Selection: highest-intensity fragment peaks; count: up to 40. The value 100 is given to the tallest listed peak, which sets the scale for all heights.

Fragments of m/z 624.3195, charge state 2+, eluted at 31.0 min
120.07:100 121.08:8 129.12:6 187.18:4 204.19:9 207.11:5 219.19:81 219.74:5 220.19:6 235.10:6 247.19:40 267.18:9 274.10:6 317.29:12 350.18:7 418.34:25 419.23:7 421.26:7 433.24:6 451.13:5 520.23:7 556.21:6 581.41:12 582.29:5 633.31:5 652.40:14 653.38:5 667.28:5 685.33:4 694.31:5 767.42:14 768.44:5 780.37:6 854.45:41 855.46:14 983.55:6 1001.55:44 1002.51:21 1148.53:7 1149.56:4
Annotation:
204.19	y2 +GK
317.29	y3 +L
418.34	y4 +T
581.41	y5 +Y
652.40	y6 +A
767.42	y7 +D
854.45	y8 +S
1001.55	y9 +F
1148.53	y10 +F
247.19	b2 +VF
667.28	b6
129.12	y1-H2O
187.18	y2-NH3
983.55	y9-H2O
219.19	a2
120.07	immonium F
419.23	y4 13C
582.29	y5 13C
653.38	y6 13C
768.44	y7 13C
855.46	y8 13C
1002.51	y9 13C
1149.56	y10 13C
Best match: VFFSDAYTLGK - confident, 99%
PTMs: none | Molecular formula: C60H86N12O17 | Monoisotopic mass: 1246.6234 Da | Error: +0.8 ppm | Bonds covered: 9 of 10 | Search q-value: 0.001

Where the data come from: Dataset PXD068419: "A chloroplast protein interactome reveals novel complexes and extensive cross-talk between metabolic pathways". Sample source (organism): Chlamydomonas reinhardtii. Recorded for this sample: material: cells; genotype: expressing Venus-3xFLAG-tagged chloroplast protein; treatment: anti-FLAG affinity purification; medium: TP medium, air bubbling, 150 umol photons m-2 s-1 light; extract: FLAG pull-down eluate, in-gel tryptic digest. Enzymatic digestion was performed using trypsin. The instrument used was Orbitrap Fusion Lumos. The fragment scans are low resolution (about ±0.5 m/z).